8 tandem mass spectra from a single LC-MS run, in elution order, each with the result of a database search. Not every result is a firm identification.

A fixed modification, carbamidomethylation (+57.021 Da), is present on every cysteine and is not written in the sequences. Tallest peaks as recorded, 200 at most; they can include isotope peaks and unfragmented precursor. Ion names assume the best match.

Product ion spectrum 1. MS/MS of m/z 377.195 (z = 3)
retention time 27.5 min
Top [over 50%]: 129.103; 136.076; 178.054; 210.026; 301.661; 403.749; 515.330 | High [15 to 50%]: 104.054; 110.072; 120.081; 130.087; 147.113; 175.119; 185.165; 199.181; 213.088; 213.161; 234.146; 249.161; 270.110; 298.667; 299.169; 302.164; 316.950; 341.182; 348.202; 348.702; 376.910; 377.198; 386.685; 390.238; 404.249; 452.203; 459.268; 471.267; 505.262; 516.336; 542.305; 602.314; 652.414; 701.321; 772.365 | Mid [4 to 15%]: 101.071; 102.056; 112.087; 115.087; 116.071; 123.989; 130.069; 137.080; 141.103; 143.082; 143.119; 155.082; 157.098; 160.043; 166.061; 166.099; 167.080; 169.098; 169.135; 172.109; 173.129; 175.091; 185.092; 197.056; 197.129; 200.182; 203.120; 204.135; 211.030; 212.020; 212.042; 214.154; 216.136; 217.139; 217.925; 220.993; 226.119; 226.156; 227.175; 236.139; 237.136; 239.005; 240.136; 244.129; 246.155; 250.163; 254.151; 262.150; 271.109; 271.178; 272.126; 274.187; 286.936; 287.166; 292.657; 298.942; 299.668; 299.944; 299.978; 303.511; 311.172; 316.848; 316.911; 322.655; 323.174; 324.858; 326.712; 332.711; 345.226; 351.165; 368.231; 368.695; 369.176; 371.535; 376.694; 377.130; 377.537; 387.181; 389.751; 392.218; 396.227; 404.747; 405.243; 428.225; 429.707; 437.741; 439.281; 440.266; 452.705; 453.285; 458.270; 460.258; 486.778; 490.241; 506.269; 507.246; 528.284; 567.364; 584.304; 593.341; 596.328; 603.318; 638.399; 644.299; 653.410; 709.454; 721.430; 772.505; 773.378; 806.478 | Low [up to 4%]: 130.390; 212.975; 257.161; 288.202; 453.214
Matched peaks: nothing assigned
Proposed sequence: none found

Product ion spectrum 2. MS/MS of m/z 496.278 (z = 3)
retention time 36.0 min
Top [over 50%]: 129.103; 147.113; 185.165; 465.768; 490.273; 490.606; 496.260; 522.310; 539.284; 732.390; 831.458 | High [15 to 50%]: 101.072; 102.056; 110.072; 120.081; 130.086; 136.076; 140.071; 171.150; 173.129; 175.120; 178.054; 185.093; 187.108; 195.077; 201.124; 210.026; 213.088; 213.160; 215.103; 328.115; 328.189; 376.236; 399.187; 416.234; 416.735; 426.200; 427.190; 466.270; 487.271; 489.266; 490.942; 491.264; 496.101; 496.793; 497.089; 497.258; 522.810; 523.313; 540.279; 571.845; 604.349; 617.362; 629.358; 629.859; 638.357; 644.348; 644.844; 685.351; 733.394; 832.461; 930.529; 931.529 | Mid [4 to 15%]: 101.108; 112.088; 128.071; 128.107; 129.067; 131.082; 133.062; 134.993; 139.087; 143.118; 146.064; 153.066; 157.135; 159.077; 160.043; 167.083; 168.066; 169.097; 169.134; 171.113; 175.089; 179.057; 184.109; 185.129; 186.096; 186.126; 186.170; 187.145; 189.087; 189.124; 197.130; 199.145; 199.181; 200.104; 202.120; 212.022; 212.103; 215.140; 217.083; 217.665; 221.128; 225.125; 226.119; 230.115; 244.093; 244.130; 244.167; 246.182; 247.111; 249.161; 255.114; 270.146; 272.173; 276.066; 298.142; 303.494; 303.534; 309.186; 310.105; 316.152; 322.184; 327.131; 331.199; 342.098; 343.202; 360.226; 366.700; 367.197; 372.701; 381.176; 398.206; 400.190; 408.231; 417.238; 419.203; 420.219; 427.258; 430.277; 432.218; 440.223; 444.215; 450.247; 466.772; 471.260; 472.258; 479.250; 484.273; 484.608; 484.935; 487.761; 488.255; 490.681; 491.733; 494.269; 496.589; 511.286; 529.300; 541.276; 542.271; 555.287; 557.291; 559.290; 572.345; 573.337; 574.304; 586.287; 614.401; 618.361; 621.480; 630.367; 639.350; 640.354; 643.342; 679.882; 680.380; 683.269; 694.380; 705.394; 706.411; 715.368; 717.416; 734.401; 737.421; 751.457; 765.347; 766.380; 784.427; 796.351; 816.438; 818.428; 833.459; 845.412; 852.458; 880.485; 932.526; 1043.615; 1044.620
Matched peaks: nothing assigned
Proposed sequence: no reliable match

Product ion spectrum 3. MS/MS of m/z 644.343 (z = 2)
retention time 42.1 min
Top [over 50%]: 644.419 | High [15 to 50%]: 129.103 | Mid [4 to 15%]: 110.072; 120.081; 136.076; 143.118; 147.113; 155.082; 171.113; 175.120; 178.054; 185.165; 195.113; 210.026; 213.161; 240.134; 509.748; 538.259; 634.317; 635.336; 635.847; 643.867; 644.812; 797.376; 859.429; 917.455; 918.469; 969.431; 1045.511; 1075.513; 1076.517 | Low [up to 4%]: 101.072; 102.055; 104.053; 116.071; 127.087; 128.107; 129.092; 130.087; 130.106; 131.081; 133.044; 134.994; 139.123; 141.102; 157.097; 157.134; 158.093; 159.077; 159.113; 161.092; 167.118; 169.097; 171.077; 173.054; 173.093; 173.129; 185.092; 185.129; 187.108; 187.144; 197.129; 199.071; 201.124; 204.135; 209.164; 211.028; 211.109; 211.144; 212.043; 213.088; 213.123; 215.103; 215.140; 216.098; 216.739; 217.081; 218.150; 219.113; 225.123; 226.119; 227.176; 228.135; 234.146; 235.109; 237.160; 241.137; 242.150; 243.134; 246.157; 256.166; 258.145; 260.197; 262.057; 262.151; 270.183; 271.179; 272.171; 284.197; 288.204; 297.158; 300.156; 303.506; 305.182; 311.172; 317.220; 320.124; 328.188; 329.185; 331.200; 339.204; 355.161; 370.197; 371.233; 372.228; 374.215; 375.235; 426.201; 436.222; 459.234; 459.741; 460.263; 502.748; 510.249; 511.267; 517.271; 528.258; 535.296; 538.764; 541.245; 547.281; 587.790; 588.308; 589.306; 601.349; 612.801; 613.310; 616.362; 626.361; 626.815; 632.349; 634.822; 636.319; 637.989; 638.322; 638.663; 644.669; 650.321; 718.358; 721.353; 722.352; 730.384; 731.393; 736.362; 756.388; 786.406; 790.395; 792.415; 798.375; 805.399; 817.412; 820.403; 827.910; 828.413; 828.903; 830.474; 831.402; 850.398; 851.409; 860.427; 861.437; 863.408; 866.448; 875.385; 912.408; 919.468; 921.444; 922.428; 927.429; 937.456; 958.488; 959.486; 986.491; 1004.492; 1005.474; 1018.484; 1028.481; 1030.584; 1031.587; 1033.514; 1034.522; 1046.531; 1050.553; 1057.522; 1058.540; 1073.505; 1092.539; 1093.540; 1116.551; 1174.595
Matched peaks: 175.120 y1 +R, 246.157 y2 +A, 374.215 y3 +Q, 601.349 y5 +NI, 730.384 y6 +E, 859.429 y7 +E, 958.488 y8 +V, 1116.551 y10 +AS, 171.113 b2 +GL, 242.150 b3 +A, 329.185 b4 +S, 158.093 y1-NH3, 311.172 b4-H2O, 143.118 a2, 635.336 p-NH3²⁺, 101.072 Q immonium, 102.055 E immonium, 731.393 y6 isotope, 860.427 y7 isotope, 861.437 y7 2nd isotope, 959.486 y8 isotope
Proposed sequence: GLASVEENIQAR as its M+1 isotope (confidence 85%)

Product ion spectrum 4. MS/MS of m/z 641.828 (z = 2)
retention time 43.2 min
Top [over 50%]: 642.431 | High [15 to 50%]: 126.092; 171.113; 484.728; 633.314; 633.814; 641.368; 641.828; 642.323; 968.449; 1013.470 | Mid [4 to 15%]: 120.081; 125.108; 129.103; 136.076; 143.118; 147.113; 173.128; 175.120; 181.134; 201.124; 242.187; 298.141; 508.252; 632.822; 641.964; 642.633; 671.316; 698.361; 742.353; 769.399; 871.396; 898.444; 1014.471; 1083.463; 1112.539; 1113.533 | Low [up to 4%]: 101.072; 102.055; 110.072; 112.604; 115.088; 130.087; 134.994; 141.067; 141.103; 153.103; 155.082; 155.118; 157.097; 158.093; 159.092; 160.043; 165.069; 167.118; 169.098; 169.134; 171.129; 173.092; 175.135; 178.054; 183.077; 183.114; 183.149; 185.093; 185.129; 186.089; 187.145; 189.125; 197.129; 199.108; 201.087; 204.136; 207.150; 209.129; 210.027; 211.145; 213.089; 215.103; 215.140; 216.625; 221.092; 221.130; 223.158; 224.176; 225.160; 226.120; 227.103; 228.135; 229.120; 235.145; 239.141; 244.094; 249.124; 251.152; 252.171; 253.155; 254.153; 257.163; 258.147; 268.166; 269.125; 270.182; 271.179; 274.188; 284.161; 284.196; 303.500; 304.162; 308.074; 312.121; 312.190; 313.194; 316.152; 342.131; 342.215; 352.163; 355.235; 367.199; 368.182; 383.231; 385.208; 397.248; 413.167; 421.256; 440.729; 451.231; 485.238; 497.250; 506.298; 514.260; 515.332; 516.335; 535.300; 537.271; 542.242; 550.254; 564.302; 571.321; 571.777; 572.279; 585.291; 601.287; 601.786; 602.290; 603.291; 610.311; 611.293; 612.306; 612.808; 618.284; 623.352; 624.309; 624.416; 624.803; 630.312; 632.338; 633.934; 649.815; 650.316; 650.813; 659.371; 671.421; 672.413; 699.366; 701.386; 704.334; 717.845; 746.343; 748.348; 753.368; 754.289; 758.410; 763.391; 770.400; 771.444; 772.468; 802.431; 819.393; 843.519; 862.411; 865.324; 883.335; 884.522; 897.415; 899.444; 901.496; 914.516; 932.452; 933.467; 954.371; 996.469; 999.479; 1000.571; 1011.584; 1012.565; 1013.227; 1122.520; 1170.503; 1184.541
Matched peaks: 175.120 y1 +R, 274.188 y2 +V, 421.256 y3 +F, 535.300 y4 +N, 698.361 y5 +Y, 769.399 y6 +A, 898.444 y7 +E, 1013.470 y8 +D, 1112.539 y9 +V, 171.113 b1 +(ac)-K, 270.182 b2 +V, 385.208 b3 +D, 585.291 b5 +EA, 748.348 b6 +Y, 158.093 y1-NH3, 257.163 y2-NH3, 252.171 b2-H2O, 253.155 b2-NH3, 367.199 b3-H2O, 368.182 b3-NH3, 143.118 a1, 242.187 a2, 632.822 p-H2O²⁺, 633.314 p-NH3²⁺, 641.828 p²⁺, 173.092 int(EA-CO), 183.077 int(EA-H2O), 201.087 int(EA), 215.103 int(VD), 102.055 E immonium, 120.081 F immonium, 136.076 Y immonium, 633.814 p-NH3²⁺ isotope, 699.366 y5 isotope, 770.400 y6 isotope, 899.444 y7 isotope, 1014.471 y8 isotope
Proposed sequence: (ac)-KVDEAYNFVR (confidence 90%)

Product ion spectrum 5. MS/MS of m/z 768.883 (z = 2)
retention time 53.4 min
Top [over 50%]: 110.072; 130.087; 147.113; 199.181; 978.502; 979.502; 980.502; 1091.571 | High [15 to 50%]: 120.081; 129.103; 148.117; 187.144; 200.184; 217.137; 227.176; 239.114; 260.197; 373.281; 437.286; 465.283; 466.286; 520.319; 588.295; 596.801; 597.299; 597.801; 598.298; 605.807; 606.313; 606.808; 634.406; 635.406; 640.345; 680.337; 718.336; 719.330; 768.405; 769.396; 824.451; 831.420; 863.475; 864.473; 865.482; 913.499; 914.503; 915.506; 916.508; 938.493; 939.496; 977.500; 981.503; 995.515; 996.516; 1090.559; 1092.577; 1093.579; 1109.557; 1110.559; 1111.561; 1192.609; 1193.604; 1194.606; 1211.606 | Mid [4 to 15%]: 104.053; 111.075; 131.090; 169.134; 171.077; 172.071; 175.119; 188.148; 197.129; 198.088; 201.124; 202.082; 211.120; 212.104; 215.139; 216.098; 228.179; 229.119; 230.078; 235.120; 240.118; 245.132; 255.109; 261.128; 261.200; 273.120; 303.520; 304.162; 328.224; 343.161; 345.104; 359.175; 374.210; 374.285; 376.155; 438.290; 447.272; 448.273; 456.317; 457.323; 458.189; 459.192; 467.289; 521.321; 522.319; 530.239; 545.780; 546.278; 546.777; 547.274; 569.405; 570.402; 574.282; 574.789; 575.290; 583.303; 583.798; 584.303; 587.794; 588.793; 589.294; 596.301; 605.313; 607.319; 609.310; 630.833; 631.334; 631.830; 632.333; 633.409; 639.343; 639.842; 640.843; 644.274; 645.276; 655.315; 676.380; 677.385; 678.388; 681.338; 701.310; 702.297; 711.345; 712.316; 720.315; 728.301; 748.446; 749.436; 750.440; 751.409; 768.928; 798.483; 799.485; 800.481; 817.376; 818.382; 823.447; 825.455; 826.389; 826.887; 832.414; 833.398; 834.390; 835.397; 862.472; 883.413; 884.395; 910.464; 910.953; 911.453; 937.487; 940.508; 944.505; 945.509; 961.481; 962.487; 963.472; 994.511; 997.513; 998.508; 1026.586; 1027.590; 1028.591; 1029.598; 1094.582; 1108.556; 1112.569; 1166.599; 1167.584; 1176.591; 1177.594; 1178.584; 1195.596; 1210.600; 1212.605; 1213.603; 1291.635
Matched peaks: 175.119 y1 +R, 609.310 y5, 680.337 y6 +A, 1090.559 y10, 545.780 y10²⁺, 1177.594 y11 +S, 1291.635 y12 +N, 245.132 b2 +ML, 359.175 b3 +N, 217.137 a2, 104.053 M immonium, 120.081 F immonium, 546.278 y10²⁺ isotope, 546.777 y10²⁺ 2nd isotope, 547.274 y10²⁺ 3rd isotope, 681.338 y6 isotope, 1091.571 y10 isotope, 1092.577 y10 2nd isotope, 1093.579 y10 3rd isotope
Proposed sequence: MLNSPEAIAGEFTR as its M+1 isotope (confidence 80%)

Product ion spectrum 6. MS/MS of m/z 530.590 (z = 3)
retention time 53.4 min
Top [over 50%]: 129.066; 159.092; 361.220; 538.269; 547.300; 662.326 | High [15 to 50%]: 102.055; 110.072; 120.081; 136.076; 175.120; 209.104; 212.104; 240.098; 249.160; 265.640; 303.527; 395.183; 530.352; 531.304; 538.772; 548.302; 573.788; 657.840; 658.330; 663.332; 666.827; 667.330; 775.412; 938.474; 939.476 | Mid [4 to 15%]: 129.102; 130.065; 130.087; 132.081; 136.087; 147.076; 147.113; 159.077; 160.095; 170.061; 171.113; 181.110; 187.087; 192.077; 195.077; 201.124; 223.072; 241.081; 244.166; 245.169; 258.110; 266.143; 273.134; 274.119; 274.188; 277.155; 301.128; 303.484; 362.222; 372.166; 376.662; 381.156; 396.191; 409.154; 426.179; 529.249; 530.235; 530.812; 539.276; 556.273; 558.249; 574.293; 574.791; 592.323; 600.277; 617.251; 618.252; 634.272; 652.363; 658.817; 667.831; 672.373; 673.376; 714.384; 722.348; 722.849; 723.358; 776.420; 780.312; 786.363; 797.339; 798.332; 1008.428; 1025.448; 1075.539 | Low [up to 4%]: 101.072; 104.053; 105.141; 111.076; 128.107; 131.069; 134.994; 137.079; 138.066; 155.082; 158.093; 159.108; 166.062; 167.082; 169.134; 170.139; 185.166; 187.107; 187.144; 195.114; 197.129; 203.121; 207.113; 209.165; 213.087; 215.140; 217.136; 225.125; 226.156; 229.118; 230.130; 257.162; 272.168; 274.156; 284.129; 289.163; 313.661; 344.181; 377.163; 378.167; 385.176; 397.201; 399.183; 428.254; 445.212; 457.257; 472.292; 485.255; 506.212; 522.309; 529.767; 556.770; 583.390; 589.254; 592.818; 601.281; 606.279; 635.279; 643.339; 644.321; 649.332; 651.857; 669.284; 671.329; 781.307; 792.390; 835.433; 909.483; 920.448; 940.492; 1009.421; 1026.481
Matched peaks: nothing assigned
Proposed sequence: none found

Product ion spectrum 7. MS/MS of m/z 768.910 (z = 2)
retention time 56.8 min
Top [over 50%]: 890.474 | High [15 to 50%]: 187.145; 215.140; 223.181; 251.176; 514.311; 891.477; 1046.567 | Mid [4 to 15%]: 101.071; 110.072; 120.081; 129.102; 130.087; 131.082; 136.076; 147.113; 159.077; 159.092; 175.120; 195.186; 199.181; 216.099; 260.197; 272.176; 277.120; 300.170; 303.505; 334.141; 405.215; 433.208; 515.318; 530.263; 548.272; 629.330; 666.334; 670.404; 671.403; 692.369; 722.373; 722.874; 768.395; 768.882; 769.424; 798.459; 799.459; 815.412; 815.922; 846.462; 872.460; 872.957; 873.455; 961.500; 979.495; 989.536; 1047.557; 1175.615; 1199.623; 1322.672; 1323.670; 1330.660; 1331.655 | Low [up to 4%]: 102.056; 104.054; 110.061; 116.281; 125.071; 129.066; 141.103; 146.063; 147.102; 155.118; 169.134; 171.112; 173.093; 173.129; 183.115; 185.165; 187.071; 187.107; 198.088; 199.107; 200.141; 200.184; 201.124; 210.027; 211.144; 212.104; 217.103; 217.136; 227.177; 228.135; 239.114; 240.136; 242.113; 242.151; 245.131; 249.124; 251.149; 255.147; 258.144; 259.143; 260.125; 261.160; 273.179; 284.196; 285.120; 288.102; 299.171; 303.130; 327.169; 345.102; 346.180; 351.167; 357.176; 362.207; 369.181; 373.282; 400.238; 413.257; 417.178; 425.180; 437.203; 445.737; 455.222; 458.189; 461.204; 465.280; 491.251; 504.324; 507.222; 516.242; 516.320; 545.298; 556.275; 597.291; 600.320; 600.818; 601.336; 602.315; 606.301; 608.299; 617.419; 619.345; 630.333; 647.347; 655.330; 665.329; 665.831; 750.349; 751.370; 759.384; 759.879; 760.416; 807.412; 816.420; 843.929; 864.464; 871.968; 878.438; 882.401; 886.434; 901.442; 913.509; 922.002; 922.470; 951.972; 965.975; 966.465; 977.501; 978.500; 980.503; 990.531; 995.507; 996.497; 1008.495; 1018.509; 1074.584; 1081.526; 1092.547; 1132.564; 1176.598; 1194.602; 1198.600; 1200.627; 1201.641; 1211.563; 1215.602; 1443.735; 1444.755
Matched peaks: nothing assigned
Proposed sequence: not identified

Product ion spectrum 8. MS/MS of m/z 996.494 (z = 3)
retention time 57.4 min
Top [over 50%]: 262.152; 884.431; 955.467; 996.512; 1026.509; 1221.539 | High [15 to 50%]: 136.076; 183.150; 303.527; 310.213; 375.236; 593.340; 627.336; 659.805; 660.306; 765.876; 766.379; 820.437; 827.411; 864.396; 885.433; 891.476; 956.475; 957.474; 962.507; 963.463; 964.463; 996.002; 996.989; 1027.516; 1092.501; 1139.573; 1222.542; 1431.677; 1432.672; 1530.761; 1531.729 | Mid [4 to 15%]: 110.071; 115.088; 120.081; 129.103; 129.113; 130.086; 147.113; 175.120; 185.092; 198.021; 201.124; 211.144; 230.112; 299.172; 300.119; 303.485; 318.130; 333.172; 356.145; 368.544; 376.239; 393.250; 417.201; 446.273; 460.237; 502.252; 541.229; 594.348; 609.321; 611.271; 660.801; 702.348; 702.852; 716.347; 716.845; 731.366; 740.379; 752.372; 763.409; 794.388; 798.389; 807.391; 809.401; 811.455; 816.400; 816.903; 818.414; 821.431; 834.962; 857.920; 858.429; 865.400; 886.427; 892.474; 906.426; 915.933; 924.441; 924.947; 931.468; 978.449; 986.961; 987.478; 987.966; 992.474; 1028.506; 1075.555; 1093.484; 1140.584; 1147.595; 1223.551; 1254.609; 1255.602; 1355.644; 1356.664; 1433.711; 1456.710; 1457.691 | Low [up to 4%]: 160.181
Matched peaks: 175.120 y1 +R, 262.152 y2 +S, 375.236 y3 +I, 446.273 y4 +A, 593.340 y5 +F, 740.379 y6 +M(ox), 827.411 y7 +S, 884.431 y8 +G, 955.467 y9 +A, 1026.509 y10 +A, 1139.573 y11 +L, 1254.609 y12 +D, 1355.644 y13 +T, 1456.710 y14 +T, 541.229 b4, 864.396 b7 +SHV, 963.463 b8 +V, 1092.501 b9 +E, 1221.539 b10 +E, 611.271 b10²⁺, 659.805 b11²⁺ +P, 1431.677 b12 +I, 716.347 b12²⁺, 1530.761 b13 +V, 765.876 b13²⁺, 816.400 b14²⁺ +T, 924.441 b16²⁺ +TD, 763.409 y7-CH4SO, 809.401 y7-H2O, 820.437 y8-CH4SO, 891.476 y9-CH4SO, 962.507 y10-CH4SO, 807.391 b14-H2O²⁺, 857.920 b15-H2O²⁺, 183.150 int(PI-CO), 201.124 int(VT), 211.144 int(PI), 300.119 int(TTD-H2O), 310.213 int(PIV), 318.130 int(TTD), 356.145 int(EEP), 417.201 int(VTTD), 627.336 int(PIVTTD), 110.071 H immonium, 120.081 F immonium, 129.113 R immonium, 136.076 Y immonium, 376.239 y3 isotope, 594.348 y5 isotope, 660.306 b11²⁺ isotope, 716.845 b12²⁺ isotope, 766.379 b13²⁺ isotope, 816.903 b14²⁺ isotope, 858.429 b15-H2O²⁺ isotope, 865.400 b7 isotope, 885.433 y8 isotope, 892.474 y9-CH4SO isotope, 924.947 b16²⁺ isotope, 956.475 y9 isotope, 957.474 y9 2nd isotope, 964.463 b8 isotope, 1027.516 y10 isotope, 1140.584 y11 isotope, 1222.542 b10 isotope, 1223.551 b10 2nd isotope, 1255.602 y12 isotope, 1432.672 b12 isotope
Proposed sequence: YDYVSHVVEEPIVTTDLAAGSM(ox)FAISR as its M+1 isotope (confidence 99%)

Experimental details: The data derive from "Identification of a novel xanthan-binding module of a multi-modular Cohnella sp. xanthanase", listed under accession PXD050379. The biological source of the sample is Cohnella sp. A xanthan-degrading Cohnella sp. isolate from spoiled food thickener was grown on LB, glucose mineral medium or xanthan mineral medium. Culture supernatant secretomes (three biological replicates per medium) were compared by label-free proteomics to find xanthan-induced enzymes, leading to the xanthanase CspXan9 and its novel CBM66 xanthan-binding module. The sample: strain: 56 VKM B-36720; genome: JAZDQE000000000; material: culture supernatant (secretome); extract: in-gel tryptic digest. The digest was prepared with trypsin. For these measurements the instrument was Q Exactive HF and fragmentation was done by HCD.